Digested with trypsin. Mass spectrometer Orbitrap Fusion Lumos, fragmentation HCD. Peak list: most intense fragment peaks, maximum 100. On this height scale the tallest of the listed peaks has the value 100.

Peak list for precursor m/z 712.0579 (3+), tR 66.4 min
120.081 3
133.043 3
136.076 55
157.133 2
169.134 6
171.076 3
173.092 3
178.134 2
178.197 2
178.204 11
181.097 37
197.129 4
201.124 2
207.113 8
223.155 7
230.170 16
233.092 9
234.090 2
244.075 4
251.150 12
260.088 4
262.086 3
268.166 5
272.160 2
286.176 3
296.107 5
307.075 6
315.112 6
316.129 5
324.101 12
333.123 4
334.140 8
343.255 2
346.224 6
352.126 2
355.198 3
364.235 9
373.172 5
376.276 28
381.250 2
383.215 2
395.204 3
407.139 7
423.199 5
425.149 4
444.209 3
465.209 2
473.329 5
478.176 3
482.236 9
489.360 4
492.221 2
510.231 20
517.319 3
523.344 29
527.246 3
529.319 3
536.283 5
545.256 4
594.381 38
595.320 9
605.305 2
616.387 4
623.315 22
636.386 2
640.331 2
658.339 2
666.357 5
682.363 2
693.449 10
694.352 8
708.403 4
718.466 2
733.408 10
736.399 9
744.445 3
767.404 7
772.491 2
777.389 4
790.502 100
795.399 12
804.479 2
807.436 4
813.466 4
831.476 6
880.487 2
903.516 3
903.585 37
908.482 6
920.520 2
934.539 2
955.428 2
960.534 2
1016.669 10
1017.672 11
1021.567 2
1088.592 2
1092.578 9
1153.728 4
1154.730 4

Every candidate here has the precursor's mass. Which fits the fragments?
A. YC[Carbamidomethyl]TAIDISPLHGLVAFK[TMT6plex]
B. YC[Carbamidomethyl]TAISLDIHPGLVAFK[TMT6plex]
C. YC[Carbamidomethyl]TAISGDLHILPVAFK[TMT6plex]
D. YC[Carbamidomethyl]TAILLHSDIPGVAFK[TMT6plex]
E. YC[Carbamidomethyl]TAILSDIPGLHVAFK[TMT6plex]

It's C: YC[Carbamidomethyl]TAISGDLHILPVAFK[TMT6plex]. The counts of b and y ions that match are 6 for A, 6 for B, 10 for C, 6 for D and 6 for E.

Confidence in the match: confident, 99%
Matched peaks: 120.081 = imm(F); 133.043 = imm(C(cam)); 136.076 = imm(Y); 169.134 = internal PV-CO; 173.092 = internal TA; 197.129 = internal PV; 201.124 = internal IS; 223.155 = internal LH-CO; 230.170 = whole tag; 234.090 = internal C[Carbamidomethyl]T-CO; 244.075 = internal C[Carbamidomethyl]T-H2O; 251.150 = internal LH; 260.088 = internal SGD; 262.086 = internal C[Carbamidomethyl]T; 268.166 = internal PVA; 272.160 = internal AIS; 286.176 = internal TAI; 296.107 = a2; 315.112 = internal C[Carbamidomethyl]TA-H2O; 324.101 = b2; 333.123 = internal C[Carbamidomethyl]TA; 364.235 = internal LHI; 373.172 = internal ISGD; 376.276 = y1; 381.250 = internal LPVA; 407.139 = b3-H2O; 423.199 = internal GDLH; 425.149 = b3; 478.176 = b4-H2O; 523.344 = y2; 594.381 = y3; 693.449 = y4; 790.502 = y5; 903.585 = y6; 1016.669 = y7; 1017.672 = y7+i; 1153.728 = y8; 1154.730 = y8+i